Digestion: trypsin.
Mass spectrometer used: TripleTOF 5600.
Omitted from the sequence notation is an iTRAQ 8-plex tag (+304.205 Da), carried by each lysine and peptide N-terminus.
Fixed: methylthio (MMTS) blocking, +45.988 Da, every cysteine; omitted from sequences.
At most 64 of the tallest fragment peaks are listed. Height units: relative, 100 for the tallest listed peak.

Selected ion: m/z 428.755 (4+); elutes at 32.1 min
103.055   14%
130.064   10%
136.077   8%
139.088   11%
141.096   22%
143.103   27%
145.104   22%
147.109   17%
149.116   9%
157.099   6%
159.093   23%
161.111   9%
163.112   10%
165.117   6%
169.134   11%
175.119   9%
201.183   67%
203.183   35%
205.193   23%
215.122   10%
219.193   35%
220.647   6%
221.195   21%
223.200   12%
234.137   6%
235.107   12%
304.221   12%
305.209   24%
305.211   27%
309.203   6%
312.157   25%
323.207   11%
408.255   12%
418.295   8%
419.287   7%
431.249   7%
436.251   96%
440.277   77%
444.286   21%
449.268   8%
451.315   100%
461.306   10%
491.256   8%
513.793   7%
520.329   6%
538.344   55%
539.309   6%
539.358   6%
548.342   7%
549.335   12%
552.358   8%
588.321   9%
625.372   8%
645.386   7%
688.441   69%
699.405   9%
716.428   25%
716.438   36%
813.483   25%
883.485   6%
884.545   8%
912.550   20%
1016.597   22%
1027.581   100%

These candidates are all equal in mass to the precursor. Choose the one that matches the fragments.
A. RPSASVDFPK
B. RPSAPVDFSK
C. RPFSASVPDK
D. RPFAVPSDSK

B, which is RPSAPVDFSK.

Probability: 99%
Fragment assignments: tag ion 305.211, b3++ 323.207, y1 451.315, b1 461.306, y2-H2O 520.329, y2 538.344, b3 645.386, b4-NH3 699.405, b4 716.438, b5 813.483, b6 912.550, b7 1027.581